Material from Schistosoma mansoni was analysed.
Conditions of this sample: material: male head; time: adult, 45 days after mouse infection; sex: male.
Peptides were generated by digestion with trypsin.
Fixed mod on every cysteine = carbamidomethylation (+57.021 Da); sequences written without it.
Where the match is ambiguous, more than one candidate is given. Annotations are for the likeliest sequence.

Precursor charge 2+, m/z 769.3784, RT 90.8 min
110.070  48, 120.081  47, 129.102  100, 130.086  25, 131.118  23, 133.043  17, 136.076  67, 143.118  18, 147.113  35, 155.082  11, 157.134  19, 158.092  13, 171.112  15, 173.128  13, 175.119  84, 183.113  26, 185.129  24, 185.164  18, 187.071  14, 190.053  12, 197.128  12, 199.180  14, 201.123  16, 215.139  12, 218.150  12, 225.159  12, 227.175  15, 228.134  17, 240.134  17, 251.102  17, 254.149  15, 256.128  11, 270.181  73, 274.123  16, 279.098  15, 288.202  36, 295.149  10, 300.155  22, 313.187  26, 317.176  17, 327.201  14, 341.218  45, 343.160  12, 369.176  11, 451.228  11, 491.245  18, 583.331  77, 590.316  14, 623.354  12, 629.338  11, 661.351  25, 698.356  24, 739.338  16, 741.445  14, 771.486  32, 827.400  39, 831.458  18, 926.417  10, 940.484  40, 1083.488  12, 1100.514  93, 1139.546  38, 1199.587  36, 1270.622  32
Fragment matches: 175.119: y1 | 288.202: y2 | 1139.546: y10 | 187.071: b2 | 300.155: b3 | 158.092: y1-NH3 | 110.070: immonium H
Best match: ADLVGADDIENHLR
Confidence: 0.65
Next best: none